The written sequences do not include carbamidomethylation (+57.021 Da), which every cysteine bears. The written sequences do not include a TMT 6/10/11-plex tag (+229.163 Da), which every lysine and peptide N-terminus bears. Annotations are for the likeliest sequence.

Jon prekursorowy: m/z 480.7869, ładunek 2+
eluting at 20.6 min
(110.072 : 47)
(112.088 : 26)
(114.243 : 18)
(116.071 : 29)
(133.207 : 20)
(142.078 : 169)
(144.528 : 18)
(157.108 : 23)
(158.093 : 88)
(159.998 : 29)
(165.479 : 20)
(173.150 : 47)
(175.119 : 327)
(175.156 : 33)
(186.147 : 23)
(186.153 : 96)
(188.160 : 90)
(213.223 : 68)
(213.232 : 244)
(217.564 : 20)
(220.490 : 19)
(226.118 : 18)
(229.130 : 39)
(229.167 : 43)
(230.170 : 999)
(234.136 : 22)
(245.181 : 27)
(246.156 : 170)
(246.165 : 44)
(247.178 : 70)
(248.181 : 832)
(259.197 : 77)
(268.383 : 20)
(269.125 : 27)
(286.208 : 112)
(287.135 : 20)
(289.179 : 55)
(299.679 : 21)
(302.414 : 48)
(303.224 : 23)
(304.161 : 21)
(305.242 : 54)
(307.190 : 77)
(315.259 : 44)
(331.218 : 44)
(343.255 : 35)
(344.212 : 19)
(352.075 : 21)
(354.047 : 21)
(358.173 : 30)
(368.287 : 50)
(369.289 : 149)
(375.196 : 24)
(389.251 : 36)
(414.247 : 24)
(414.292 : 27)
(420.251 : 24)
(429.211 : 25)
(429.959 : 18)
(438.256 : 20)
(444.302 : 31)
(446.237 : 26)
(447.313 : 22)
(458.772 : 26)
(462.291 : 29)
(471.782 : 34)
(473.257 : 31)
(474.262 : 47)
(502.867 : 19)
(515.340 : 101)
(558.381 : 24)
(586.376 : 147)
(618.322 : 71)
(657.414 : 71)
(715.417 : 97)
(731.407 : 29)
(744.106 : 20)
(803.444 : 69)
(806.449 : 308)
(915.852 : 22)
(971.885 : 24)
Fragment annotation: R-NH3 immonium = 112.09; y1-H2O = 157.11; y1-NH3 = 158.09; y1 = 175.12; whole tag = 230.17; y2-NH3 = 287.14; y2 = 304.16; a1 = 315.26; b1 = 343.26; y3-NH3 = 358.17; y3 = 375.20; b2 = 414.29; y4-NH3 = 429.21; y4 = 446.24; precursor-H2O^2 = 471.78; b3 = 515.34; a4 = 558.38; b4 = 586.38; y6 = 618.32; b5 = 657.41
Sequence: IATAAER
Chance of being right: 0.85
Other candidates: TLAAEAR - 0.15
Another sequence also explains some of the peaks.
Explained intensity: 35%; Bonds covered: 6 of 6; Protein: Sulfate adenylyltransferase (sat, Q31RJ2); Neutral mass: 959.559 Da

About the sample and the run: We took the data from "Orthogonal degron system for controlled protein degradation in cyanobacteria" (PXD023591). The sample under study is from Synechococcus elongatus PCC 7942 = FACHB-805. Conditions of this sample: strain: PCC 7942; method: TMT labelling, nanoLC-MS/MS Q Exactive HF-X, HCD DDA; mixed conditions: uninduced, 2 h induced, 4 h induced degron system (3 replicates each). Proteins were proteolysed with trypsin.